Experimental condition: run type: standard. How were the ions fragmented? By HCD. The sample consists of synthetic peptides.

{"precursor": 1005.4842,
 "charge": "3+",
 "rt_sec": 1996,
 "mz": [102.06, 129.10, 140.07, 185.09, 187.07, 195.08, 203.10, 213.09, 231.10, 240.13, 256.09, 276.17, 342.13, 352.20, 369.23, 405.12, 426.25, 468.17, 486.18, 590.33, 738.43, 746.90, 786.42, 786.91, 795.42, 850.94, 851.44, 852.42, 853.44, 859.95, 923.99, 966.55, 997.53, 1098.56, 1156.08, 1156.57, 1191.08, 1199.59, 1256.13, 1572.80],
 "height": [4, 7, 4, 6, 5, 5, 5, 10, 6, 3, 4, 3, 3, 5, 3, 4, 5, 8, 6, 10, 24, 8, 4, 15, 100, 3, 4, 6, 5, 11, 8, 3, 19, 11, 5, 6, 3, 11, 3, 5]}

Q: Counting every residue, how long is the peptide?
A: Residue count: 28.

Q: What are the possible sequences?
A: ETEGSLSDSDFKEPPSEGRLDALQGPPR
Reliability: almost certain

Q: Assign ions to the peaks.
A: 102.06: a1; 185.09: internal-PS; 187.07: internal-EG; 203.10: a2; 213.09: b2-18; 231.10: b2; 276.17: internal-FK; 342.13: b3-18; 352.20: y3-17; 369.23: y3; 405.12: internal-SDSD; 426.25: y4; 486.18: b5-18; 590.33: y11^2; 738.43: y7; 746.90: y14^2; 786.42: y15-18^2; 786.91: y15-17^2; 795.42: y15^2; 850.94: y16-18^2; 851.44: y16-17^2; 859.95: y16^2; 923.99: y17^2; 966.55: y9; 997.53: y18^2; 1098.56: y20^2; 1156.08: y21^2; 1191.08: y22-17^2; 1199.59: y22^2; 1256.13: y23^2; 1572.80: y15-17

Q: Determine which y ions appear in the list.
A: y3, y4, y7, y9, y11, y14, y15, y16, y17, y18, y20, y21, y22 and y23.

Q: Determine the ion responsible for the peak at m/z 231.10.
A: Ion: b2. m/z: 231.10. Corresponds to the first 2 residues (ET), charge 1+.

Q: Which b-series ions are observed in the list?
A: b2.

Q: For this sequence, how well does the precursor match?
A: The deviation from the calculated m/z of 1005.4828 is +1.4 ppm.